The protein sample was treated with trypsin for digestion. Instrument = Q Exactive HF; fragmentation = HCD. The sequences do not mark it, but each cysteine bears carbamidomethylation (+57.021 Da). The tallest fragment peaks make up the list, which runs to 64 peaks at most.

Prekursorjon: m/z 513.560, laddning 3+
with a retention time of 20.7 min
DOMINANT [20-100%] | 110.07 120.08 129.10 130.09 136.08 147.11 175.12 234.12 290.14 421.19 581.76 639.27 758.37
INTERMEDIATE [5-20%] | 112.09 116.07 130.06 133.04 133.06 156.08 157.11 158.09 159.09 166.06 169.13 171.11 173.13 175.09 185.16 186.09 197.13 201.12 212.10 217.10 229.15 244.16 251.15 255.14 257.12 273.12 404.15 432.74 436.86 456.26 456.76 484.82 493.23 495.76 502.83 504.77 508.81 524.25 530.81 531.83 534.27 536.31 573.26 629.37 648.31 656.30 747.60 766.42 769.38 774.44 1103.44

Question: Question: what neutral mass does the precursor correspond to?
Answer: From (m/z − 1.00728) × 3 we get 1537.658 Da.

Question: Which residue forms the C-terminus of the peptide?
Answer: Arginine, i.e. R.

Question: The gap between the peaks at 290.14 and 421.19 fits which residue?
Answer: The residue matching the gap of 131.05 is methionine (M), residue mass 131.04.

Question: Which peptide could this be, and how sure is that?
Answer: NFDDRDQNIMDR
How sure: 99%

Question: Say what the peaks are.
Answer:
imm(R-NH3)	112.09
imm(F)	120.08
y1-H2O+	157.11
y1-NH3+	158.09
y1+	175.12
a2+	234.12
y2-NH3+	273.12
y2+	290.14
y3-NH3+	404.15
y3+	421.19
y8++	524.25
y4+	534.27
y9-NH3++	573.26
y9++	581.76
y10++	639.27
y5+	648.31

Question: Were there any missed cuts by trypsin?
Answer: 1, C-terminal to R5.